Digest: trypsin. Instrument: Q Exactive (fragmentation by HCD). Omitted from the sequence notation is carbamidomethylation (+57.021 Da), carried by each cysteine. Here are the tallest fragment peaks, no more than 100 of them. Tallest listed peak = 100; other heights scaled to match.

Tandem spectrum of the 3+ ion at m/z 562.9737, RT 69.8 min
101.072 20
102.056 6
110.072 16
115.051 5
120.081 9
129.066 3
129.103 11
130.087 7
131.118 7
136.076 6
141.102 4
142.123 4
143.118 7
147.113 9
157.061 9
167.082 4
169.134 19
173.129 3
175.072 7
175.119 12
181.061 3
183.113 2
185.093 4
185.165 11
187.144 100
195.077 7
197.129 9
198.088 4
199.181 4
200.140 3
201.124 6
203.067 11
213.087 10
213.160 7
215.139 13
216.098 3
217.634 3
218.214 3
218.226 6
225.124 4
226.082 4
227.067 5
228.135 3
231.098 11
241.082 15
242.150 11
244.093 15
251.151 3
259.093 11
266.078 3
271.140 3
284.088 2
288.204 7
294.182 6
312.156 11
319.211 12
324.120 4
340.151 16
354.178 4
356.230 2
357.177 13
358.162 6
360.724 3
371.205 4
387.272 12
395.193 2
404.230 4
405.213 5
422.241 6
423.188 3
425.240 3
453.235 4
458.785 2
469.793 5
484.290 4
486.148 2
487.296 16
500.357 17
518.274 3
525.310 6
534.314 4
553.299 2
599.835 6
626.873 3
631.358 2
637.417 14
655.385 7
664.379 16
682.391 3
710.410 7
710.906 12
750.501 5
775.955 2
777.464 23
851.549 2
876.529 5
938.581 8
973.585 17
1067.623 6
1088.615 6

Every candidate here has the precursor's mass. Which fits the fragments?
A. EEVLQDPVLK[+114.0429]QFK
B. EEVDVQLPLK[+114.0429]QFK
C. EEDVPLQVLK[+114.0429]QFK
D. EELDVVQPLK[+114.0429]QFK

A, namely EEVLQDPVLK[+114.0429]QFK.

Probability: 99%
Marked peaks:
  777.46 y5
  101.07 immonium Q
  973.59 y7
  487.30 y7++
  340.15 b3-H2O
  664.38 y4
  241.08 b2-H2O
  357.18 int LQD
  312.16 int DPV
  129.10 y1-H2O
  259.09 b2
  231.10 a2
  147.11 y1
  120.08 immonium F
  130.09 y1-NH3
  1088.62 y8
  422.24 y3
  599.84 y9-H2O++
  102.06 a1
  294.18 y2
  358.16 b3
  405.21 y3-NH3
  876.53 y6
  484.29 int LK[+114.0429]Q
  404.23 y3-H2O
  453.24 b4-H2O
  518.27 int K[+114.0429]QF
  425.24 int DPVL
  631.36 int LK[+114.0429]QF